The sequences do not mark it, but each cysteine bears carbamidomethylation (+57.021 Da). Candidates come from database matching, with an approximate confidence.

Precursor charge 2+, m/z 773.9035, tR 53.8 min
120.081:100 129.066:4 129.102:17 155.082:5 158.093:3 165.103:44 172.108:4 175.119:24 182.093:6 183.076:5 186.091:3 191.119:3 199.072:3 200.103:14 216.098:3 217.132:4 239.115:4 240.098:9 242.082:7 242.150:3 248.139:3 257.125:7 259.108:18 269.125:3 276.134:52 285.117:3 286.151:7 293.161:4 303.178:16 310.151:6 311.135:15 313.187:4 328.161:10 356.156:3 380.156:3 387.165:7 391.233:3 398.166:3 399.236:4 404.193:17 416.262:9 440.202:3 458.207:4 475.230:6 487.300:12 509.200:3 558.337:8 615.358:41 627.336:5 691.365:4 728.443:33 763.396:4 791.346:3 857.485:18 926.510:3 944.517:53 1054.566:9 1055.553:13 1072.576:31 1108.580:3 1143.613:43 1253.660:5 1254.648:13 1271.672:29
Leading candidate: FQQAQSELGAALQR, 99%
Mods: none
Elemental formula: C66H107N21O22
Theoretical neutral mass: 1545.7900 Da
Cleavages seen: 12 of 13
Assigned peaks: [(175.12, "y_1+"), (303.18, "y_2+"), (416.26, "y_3+"), (487.30, "y_4+"), (558.34, "y_5+"), (615.36, "y_6+"), (728.44, "y_7+"), (857.49, "y_8+"), (944.52, "y_9+"), (1072.58, "y_10+"), (1143.61, "y_11+"), (1271.67, "y_12+"), (276.13, "b_2+"), (404.19, "b_3+"), (475.23, "b_4+"), (158.09, "y_1-NH3+"), (286.15, "y_2-NH3+"), (399.24, "y_3-NH3+"), (926.51, "y_9-H2O+"), (1054.57, "y_10-H2O+"), (1055.55, "y_10-NH3+"), (1253.66, "y_12-H2O+"), (1254.65, "y_12-NH3+"), (627.34, "y_12-H2O++"), (691.37, "y_13-H2O++"), (259.11, "b_2-NH3+"), (387.17, "b_3-NH3+"), (458.21, "b_4-NH3+"), (248.14, "a_2+"), (129.07, "internal GA"), (172.11, "internal QA-CO"), (200.10, "internal QA"), (216.10, "internal QS"), (242.15, "internal LQ"), (257.13, "internal QQ"), (313.19, "internal ALQ"), (328.16, "internal QQA"), (120.08, "F immonium")]

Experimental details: The analysed material came from Treponema denticola ATCC 35405. Conditions of this sample: strain: ATCC 35405. The peptides come from proteins digested with trypsin. Setup: Q Exactive, HCD.